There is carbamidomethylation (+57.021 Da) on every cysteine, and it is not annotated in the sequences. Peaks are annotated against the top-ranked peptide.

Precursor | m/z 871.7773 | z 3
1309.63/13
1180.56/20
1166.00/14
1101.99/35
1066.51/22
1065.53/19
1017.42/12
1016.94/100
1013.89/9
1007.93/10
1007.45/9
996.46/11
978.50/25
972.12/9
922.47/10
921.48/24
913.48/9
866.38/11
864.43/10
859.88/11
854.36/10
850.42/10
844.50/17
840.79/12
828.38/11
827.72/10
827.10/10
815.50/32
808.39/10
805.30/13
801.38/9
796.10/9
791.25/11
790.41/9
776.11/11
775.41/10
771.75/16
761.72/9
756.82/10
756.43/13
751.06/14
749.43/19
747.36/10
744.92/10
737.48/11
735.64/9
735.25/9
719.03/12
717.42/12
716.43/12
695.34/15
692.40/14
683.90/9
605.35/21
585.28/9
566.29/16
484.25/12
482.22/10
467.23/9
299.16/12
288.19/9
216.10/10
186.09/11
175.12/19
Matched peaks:
* 692.40 = y6
* 749.43 = y7
* 921.48 = y9
* 978.50 = y10
* 1065.53 = y11
* 1180.56 = y12
* 716.43 = b6
* 815.50 = b7
* 996.46 = b20-NH3++
What it could be: {"KVFDILVSTNTSQDSGGDGSFAVIR": "90%"}
Chemical formula: C113H181N31O40
Calculated mass: 2612.3082 Da
Precursor error: +0.7 ppm
Share of listed intensity explained: 19%
Bonds covered: 8 of 24
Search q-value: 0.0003
Protein match: Transmembrane protein (TGME49_212300, S8G5E3)
Location: 560-584
Protein's organism: Toxoplasma gondii
Order not shown by the fragments: K1-L6, S8-Q13, G17-D18, S20-R25

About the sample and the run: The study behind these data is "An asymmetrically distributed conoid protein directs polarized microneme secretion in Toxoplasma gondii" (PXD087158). Organism(s): Toxoplasma gondii ME49. Proximity-labelling proteomics in Toxoplasma gondii to map protein neighbourhoods of the inner conoid. CF5-TurboID samples were compared with cytosolic TurboID controls, and N- and C-terminal ICAT TurboID fusions were compared with matching controls, with two to three biological replicates each. Proteins were subjected to digestion with trypsin.